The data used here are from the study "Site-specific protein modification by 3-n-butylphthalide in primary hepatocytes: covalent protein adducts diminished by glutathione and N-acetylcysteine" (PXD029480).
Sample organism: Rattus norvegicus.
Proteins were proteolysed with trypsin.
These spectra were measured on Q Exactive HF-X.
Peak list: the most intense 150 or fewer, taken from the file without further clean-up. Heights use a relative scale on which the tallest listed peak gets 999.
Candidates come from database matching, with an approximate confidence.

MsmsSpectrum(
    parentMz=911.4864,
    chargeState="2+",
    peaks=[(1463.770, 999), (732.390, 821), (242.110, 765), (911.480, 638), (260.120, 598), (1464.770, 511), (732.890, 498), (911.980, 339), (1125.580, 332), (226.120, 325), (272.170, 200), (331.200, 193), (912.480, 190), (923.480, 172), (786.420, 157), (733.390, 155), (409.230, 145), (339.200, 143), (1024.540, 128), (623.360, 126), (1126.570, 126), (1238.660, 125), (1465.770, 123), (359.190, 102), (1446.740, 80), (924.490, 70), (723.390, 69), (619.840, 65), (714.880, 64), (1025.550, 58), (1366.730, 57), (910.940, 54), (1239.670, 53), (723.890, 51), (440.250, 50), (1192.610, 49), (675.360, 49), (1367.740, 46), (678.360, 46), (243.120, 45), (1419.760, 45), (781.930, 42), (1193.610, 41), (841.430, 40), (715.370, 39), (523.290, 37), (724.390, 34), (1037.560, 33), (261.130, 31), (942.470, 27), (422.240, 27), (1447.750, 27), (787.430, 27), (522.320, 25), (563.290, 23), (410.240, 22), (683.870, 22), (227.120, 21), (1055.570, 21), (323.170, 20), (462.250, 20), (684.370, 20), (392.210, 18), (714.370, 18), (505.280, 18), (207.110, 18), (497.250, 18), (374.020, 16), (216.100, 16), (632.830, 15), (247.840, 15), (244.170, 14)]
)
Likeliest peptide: TSAVPQITTHYTIHPR - 99%
Mods: none; Monoisotopic mass: 1820.9533 Da; Mass error: +2.7 ppm; Explained intensity: 89%; Backbone bonds with an ion: 12 of 15; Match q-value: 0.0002; From protein: Electron transfer flavoprotein-ubiquinone oxidoreductase, mitochondrial (Etfdh, Q6UPE1); Location: 35-50
Assignments: 1463.770 y12, 732.390 y12^2+, 242.110 b3-H2O, 911.480 p^2+, 260.120 b3, 1464.770 y12 iso1, 732.890 y12^2+ iso1, 911.980 p^2+ iso1, 1125.580 y9, 226.120 int PQ, 272.170 y2, 912.480 p^2+ iso2, 923.480 y7, 786.420 y6, 733.390 y12^2+ iso2, 409.230 y3, 339.200 int PQI, 1024.540 y8, 623.360 y5, 1238.660 y10, 1465.770 y12 iso2, 359.190 b4, 1446.740 y12-NH3, 924.490 y7 iso1, 723.390 y12-H2O^2+, 619.840 y10^2+, 1025.550 y8 iso1, 1366.730 y11, 1239.670 y10 iso1, 723.890 y12-H2O^2+ iso1, 440.250 int PQIT, 675.360 y11-NH3^2+, 1367.740 y11 iso1, 678.360 int PQITTH, 781.930 y13^2+, 724.390 y12-H2O^2+ iso2, 1447.750 y12-NH3 iso1, 787.430 y6 iso1, 522.320 y4, 563.290 y9^2+, 683.870 y11^2+, 684.370 y11^2+ iso1, 392.210 y3-NH3, 505.280 y4-NH3